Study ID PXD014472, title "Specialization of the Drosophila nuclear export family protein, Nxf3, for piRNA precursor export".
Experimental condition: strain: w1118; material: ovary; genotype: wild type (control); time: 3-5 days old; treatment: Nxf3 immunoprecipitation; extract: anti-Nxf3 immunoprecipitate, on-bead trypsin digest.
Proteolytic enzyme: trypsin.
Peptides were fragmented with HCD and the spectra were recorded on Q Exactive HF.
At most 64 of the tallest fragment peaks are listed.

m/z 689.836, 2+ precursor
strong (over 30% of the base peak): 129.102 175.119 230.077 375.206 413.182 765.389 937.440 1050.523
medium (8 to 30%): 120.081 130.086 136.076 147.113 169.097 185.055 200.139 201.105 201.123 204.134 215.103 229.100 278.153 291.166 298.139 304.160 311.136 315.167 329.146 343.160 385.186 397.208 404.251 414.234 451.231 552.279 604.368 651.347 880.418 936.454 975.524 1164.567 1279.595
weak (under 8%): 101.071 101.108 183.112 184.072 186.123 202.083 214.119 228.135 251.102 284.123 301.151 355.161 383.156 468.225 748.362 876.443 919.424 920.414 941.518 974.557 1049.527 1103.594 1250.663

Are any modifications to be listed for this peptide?
Yes, deamidation on N2 and deamidation on N6.

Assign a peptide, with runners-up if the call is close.
VN[Deamidated]NLGN[Deamidated]NVTFER
Certainty: strong, 95%
Other contenders: none found

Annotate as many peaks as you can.
937.440 -> y8 | 765.389 -> y6 | 175.119 -> y1 | 1050.523 -> y9 | 880.418 -> y7 | 552.279 -> y4 | 120.081 -> imm. F | 329.146 -> b3 | 651.347 -> y5 | 451.231 -> y3 | 343.160 -> internal N[Deamidated]NL | 1164.567 -> y10 | 311.136 -> b3-H2O | 215.103 -> b2 | 315.167 -> internal NVT | 1279.595 -> y11 | 304.160 -> y2 | 920.414 -> y8-NH3 | 301.151 -> a3 | 919.424 -> y8-H2O | 748.362 -> y6-NH3

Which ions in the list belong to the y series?
y1, y2, y3, y4, y5, y6, y7, y8, y9, y10 and y11.